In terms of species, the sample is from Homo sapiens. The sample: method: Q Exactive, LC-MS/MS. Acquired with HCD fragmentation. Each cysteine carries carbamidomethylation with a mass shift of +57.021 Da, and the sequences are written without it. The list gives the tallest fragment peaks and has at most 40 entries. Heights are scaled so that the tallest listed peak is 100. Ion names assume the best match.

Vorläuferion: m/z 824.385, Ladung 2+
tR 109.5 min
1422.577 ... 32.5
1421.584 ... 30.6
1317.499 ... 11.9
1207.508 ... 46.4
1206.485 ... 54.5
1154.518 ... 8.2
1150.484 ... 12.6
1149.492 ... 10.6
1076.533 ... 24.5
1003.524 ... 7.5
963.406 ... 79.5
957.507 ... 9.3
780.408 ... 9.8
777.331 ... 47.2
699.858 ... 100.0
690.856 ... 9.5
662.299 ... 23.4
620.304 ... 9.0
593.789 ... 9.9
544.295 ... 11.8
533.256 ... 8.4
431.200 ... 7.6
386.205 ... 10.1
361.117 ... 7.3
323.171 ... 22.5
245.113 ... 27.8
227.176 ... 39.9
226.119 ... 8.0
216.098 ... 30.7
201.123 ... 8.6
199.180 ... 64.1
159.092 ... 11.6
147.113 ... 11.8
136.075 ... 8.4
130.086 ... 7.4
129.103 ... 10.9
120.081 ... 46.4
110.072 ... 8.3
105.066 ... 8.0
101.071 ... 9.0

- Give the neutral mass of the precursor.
  By the relation M = (m/z − 1.00728) × 2, M is 1646.755 Da.

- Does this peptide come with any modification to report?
  No, none.

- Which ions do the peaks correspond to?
  147.113 y1, 533.256 y4, 662.299 y5, 777.331 y6, 963.406 y7, 1149.492 y8, 1206.485 y9, 1421.584 y11, 227.176 b2, 129.103 y1-18, 130.086 y1-17, 386.205 y3-18, 199.180 a2, 201.123 internal-LS, 216.098 internal-SQ, 101.071 immonium Q, 159.092 immonium W, 1422.577 y11 iso1

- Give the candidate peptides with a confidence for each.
  LLSQGWWDEEQEK
Est. probability: 99%
Also possible: -

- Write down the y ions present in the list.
  y1, y4, y5, y6, y7, y8, y9 and y11.

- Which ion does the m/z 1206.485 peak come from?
  The m/z 1206.485 peak is y9, meaning the last 9 residues (GWWDEEQEK), charge 1+.

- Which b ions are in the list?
  b2.